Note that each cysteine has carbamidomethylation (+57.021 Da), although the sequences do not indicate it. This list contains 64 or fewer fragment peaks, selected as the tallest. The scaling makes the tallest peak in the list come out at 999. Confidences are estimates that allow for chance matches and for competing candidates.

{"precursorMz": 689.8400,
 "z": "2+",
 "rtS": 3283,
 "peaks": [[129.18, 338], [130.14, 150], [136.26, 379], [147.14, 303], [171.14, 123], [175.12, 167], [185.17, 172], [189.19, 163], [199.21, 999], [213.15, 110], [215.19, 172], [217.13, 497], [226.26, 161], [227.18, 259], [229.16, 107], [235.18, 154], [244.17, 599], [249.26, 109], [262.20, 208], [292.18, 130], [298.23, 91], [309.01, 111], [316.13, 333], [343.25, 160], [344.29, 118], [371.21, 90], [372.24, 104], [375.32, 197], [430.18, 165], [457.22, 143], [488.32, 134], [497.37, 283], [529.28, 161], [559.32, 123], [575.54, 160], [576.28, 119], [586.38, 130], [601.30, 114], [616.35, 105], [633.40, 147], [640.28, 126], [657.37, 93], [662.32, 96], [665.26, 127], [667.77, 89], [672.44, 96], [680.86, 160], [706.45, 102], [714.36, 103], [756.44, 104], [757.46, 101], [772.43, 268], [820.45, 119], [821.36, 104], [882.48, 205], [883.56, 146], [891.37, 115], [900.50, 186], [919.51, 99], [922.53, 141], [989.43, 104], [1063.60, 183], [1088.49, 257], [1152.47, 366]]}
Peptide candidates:
* LLN(deam)DTDM(ox)AIIDK	0.98
Mods: deamidation on N3 and oxidation on M7 | Chemical formula: C58H99N13O23S | Calculated monoisotopic mass: 1377.6697 Da | Precursor mass error: -3.1 ppm | Intensity explained: 38% | Cleavages seen: 9 of 11 | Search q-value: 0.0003 | Precursor neutral mass: 1377.665 Da
Peak labels:
199.21  a2
244.17  y2-H2O
1152.47  y10
129.18  y1-H2O
147.14  y1
227.18  b2
262.20  y2
375.32  y3
680.86  precursor-H2O^2+
633.40  y11^2+
457.22  b4
922.53  y8
488.32  y4
559.32  y5
820.45  b7
891.37  b8
706.45  y6

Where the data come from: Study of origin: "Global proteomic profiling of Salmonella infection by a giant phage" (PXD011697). Species of origin: Salmonella phage SPN3US. Experimental condition: material: cells; medium: M9CA medium with glucose. The protease used was trypsin. Instrument = Orbitrap Fusion Lumos. Fragments were measured at unit resolution, so match them within 0.5 m/z.